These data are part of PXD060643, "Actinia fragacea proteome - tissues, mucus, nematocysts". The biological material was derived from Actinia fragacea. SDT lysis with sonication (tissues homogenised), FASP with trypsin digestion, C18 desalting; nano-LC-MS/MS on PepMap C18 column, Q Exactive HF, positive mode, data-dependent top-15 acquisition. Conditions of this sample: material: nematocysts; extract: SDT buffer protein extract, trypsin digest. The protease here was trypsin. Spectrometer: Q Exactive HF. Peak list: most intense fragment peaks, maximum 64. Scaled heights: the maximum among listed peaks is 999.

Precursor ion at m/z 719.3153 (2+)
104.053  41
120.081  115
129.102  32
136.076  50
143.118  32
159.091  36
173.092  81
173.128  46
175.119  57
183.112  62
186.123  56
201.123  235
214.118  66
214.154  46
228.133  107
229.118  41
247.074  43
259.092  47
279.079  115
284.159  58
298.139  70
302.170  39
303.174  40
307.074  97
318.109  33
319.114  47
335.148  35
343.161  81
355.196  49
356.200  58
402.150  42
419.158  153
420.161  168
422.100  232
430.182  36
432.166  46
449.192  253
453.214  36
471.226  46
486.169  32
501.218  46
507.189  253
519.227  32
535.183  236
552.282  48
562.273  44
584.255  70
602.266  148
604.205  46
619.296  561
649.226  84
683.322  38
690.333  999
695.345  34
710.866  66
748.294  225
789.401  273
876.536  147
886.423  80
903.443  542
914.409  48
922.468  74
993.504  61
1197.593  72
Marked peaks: 136.076 (imm Y) | 175.119 (y1) | 186.123 (internal NV-CO) | 201.123 (internal DI-CO) | 214.118 (internal NV) | 228.133 (internal IN) | 229.118 (internal DI) | 279.079 (a2) | 307.074 (b2) | 335.148 (y2) | 343.161 (internal DIN) | 422.100 (b3) | 432.166 (y3-NH3) | 449.192 (y3) | 507.189 (a4) | 535.183 (b4) | 562.273 (y4) | 602.266 (y5-NH3) | 619.296 (y5) | 649.226 (b5) | 690.333 (y6) | 748.294 (b6) | 789.401 (y7) | 886.423 (y8-NH3) | 903.443 (y8)
Proposed sequence: C[Pyro-carbamidomethyl]YDINVAGINC[Carbamidomethyl]R (0.75)
Precursor neutral mass: 1436.616 Da